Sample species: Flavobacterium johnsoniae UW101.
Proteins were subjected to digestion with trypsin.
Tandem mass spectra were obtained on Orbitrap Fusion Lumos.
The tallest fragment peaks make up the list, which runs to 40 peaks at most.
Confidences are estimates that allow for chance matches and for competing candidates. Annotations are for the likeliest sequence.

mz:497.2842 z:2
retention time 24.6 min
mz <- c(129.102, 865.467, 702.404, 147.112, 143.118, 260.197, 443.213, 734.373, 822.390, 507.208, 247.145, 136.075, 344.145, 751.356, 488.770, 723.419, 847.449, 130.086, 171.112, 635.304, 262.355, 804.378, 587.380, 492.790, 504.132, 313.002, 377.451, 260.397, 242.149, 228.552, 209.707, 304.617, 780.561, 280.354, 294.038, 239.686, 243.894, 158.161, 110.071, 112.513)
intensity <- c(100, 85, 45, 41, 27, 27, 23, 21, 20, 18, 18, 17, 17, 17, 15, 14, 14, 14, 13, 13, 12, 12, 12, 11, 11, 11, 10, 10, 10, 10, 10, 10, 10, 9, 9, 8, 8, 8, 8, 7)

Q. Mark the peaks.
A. 129.102 [y1-H2O], 865.467 [y7], 702.404 [y6], 147.112 [y1], 260.197 [y2], 443.213 [DVEV internal], 734.373 [b6], 507.208 [YDVE internal], 136.075 [imm(Y)], 344.145 [DVE internal], 488.770 [precursor-NH3 2+], 847.449 [b7], 130.086 [y1-NH3], 635.304 [b5], 587.380 [y5]

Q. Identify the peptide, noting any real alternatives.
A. {"KYDVEVLK": "99%"}